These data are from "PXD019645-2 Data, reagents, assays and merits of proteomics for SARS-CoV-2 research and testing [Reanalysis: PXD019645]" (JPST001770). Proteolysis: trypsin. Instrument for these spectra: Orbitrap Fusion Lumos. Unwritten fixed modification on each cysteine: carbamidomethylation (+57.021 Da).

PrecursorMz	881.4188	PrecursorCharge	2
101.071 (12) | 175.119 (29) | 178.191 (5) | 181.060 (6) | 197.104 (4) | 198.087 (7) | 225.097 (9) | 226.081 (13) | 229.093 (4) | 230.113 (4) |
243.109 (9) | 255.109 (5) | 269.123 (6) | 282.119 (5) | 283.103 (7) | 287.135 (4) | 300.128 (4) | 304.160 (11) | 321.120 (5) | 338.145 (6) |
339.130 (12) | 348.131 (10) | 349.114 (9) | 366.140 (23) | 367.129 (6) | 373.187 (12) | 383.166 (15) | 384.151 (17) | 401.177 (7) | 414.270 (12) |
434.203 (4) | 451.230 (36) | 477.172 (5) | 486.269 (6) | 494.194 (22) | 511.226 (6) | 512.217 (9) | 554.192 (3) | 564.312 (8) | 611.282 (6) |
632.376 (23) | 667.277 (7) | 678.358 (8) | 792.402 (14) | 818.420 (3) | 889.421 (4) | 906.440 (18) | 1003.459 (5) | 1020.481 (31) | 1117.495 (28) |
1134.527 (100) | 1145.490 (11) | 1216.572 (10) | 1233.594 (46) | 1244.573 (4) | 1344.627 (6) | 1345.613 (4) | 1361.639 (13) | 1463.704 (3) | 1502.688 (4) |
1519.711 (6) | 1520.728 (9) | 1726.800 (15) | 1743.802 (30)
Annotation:
mz,ion
175.119,y1
304.160,y2
451.230,y3
564.312,y4
678.358,y5
792.402,y6
906.440,y7
1020.481,y8
1134.527,y9
1233.594,y10
1361.639,y11
1519.711,y13
243.109,b2
300.128,b3
401.177,b4
287.135,y2-NH3
434.203,y3-NH3
889.421,y7-NH3
1003.459,y8-NH3
1117.495,y9-NH3
1216.572,y10-NH3
1344.627,y11-NH3
1502.688,y13-NH3
225.097,b2-H2O
226.081,b2-NH3
282.119,b3-H2O
283.103,b3-NH3
383.166,b4-H2O
384.151,b4-NH3
511.226,b5-H2O
512.217,b5-NH3
611.282,b6-NH3
101.071,a1
229.093,int(NN)
230.113,int(TQ)
Peptide: QNGTQVNNNNNIFER, almost certain
Modifications: none
Elemental formula: C71H112N26O27
Intensity explained: 65%
Backbone bonds with an ion: 13 of 14
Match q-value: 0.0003
Precursor neutral mass: 1760.823 Da
Order taken from the database: Q1-N2